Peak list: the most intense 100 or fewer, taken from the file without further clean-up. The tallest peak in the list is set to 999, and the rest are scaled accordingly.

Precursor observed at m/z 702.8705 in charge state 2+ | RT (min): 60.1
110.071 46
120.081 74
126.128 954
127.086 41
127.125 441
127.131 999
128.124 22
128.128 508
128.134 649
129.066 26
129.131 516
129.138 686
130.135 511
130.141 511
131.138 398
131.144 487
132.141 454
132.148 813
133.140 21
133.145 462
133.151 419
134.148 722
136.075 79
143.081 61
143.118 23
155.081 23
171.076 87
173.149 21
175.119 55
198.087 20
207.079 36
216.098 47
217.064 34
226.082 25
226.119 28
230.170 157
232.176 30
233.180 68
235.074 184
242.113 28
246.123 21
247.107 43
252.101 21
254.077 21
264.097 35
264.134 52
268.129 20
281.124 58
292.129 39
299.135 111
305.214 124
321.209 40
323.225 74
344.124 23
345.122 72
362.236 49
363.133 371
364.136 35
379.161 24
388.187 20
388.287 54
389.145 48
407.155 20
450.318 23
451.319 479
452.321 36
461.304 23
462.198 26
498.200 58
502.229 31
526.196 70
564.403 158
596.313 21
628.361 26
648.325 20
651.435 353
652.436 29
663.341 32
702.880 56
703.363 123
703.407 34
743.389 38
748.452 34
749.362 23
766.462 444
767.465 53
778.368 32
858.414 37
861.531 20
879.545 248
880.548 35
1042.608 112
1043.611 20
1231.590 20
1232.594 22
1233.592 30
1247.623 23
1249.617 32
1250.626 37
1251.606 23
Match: M(+15.99)SQYLDSLK(+304.21) (99%)
Elemental formula: C55[13C]7H102N12[15N]2O20S; Calculated mass: 1403.7291 Da; Mass error: -1.9 ppm; Bond coverage: 7 of 8; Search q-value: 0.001; Protein: NADH-cytochrome b5 reductase 1 (CYB5R1, Q9UHQ9); Protein positions: 131-139; Species: Homo sapiens; Neutral mass: 1403.726 Da; Order taken from the database: M1-S2
Annotation: tag reporter = 126.128; tag reporter = 127.125; tag reporter = 127.131; tag reporter = 128.124; tag reporter = 128.128; tag reporter = 128.134; tag reporter = 129.131; tag reporter = 129.138; tag reporter = 130.135; tag reporter = 130.141; tag reporter = 131.138; tag reporter = 131.144; tag reporter = 132.141; tag reporter = 132.148; tag reporter = 133.140; tag reporter = 133.145; tag reporter = 133.151; tag reporter = 134.148; imm. Y = 136.075; b2-CH4SO = 171.076; int. SQ-H2O = 198.087; a2 = 207.079; int. SQ = 216.098; b2-H2O = 217.064; b2 = 235.074; int. QY-CO = 264.134; int. QY = 292.129; b3-CH4SO = 299.135; intact tag = 305.214; b3-H2O = 345.122; b3 = 363.133; b3 13C = 364.136; int. SQY = 379.161; y1 = 451.319; y1 13C = 452.321; b4-CH4SO = 462.198; a4 = 498.200; b4 = 526.196; y2 = 564.403; y3 = 651.435; y3 13C = 652.436; y4-H2O = 748.452; y4 = 766.462; y4 13C = 767.465; y5-H2O = 861.531; y5 = 879.545; y5 13C = 880.548; y6 = 1042.608; y6 13C = 1043.611

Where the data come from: Organism of origin: Homo sapiens. Enzyme: trypsin. Fragment spectra were generated by HCD and measured on Orbitrap Exploris 480.